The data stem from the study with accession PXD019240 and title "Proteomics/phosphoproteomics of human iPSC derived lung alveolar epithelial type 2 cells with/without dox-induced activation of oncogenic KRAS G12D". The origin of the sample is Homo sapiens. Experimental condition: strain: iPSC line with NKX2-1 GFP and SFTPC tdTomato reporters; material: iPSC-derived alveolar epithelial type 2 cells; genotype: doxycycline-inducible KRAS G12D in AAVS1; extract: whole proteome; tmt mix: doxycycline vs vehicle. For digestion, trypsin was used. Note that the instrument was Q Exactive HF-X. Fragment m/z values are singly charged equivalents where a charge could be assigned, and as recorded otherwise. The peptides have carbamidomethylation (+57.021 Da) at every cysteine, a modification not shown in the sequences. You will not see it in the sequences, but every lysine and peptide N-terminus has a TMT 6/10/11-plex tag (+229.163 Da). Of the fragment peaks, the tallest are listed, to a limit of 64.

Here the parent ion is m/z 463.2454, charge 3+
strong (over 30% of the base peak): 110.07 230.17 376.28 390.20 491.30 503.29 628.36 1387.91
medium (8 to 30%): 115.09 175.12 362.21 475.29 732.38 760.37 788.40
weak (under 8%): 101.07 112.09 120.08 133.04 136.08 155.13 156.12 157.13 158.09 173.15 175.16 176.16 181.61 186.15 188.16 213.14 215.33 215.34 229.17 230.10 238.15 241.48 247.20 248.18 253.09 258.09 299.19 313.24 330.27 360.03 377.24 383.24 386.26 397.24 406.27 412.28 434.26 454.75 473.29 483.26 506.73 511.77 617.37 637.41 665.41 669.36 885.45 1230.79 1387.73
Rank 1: CLPCHDK
Match probability: 99%
Other possibilities: none found
Modified residues: only the fixed ones
Molecular formula: C53[13C]8H100N14[15N]2O16S2
Calculated monoisotopic mass: 1386.7154 Da
Bond coverage: 6 of 6
Peptide ends: one end was not made by the enzyme
Stretches of unproven order: none
Matched peaks:
- 110.07: imm(H)
- 133.04: imm(C(cam))
- 230.10: internal-PC-CO
- 230.17: cleaved tag
- 253.09: internal-HD
- 258.09: internal-PC
- 362.21: a1
- 376.28: y1
- 390.20: b1
- 473.29: y2-H2O
- 475.29: a2
- 491.30: y2
- 503.29: b2
- 506.73: b6^2+
- 628.36: y3
- 732.38: a4
- 760.37: b4
- 788.40: y4
- 885.45: y5
- 1387.73: p